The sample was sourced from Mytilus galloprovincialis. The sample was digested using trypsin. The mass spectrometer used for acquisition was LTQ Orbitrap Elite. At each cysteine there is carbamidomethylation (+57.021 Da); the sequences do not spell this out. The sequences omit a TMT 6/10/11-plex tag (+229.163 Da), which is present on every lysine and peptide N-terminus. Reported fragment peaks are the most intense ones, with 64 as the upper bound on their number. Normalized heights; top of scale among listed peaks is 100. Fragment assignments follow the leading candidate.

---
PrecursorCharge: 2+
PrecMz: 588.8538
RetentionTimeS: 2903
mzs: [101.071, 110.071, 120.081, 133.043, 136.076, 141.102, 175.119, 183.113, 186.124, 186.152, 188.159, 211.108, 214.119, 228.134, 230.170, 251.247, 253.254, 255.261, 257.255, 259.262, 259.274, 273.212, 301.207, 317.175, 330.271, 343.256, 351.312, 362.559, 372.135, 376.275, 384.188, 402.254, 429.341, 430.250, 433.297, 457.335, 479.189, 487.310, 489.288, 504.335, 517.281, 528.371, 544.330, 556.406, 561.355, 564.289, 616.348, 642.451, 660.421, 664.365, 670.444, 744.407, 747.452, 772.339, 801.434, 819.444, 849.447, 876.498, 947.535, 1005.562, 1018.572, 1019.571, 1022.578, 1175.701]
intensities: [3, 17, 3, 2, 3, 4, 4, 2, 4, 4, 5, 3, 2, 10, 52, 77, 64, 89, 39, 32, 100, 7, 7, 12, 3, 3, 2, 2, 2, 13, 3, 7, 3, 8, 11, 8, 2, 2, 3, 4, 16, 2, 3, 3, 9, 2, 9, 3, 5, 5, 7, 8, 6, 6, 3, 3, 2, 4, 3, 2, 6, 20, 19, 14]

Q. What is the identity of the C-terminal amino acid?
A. Lysine [K].

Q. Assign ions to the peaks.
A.
101.071: imm Q
230.170: intact tag
273.212: a1
301.207: b1
376.275: y1
402.254: a2
430.250: b2
433.297: y2
489.288: a3
517.281: b3
544.330: y3-NH3
561.355: y3
616.348: b4
660.421: y4
744.407: b5
747.452: y5
801.434: b6
876.498: y6

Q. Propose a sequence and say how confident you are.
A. AESVQGK (98%)

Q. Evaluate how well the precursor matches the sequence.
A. Theoretical m/z = 588.8531, thus error = +1.2 ppm.

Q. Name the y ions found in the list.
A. y1, y2, y3, y4, y5 and y6.